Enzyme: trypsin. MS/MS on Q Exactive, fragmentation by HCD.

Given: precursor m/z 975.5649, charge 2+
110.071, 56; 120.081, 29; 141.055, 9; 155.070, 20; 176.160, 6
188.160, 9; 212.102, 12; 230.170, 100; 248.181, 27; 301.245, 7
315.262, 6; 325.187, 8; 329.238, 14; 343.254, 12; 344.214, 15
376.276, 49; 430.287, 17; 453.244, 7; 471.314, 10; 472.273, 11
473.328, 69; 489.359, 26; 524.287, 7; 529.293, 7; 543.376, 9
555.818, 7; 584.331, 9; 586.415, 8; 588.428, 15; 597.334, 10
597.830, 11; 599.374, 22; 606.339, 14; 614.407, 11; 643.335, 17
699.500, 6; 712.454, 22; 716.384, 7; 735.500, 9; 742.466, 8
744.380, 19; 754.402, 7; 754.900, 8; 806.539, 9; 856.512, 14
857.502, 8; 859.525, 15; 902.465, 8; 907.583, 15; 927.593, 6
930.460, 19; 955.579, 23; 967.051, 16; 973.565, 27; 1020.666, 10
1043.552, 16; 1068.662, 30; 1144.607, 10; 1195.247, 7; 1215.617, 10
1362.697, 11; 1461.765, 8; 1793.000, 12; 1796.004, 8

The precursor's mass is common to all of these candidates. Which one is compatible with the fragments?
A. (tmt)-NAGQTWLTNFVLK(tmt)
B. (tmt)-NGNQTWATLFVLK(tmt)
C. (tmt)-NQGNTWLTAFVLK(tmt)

Choice C ((tmt)-NQGNTWLTAFVLK(tmt)). Matched fragment ions of the b and y series: 9 for A, 12 for B and 18 for C.

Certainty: confident, 99%
Fragment annotation:
mz,ion
120.081,imm. F
230.170,intact tag
344.214,b1
376.276,y1
472.273,b2
489.359,y2
529.293,b3
588.428,y3
643.335,b4
716.384,a5
735.500,y4
744.380,b5
806.539,y5
902.465,a6
907.583,y6
930.460,b6
967.051,parent-NH3^2+
1020.666,y7
1043.552,b7
1144.607,b8
1215.617,b9
1362.697,b10
1461.765,b11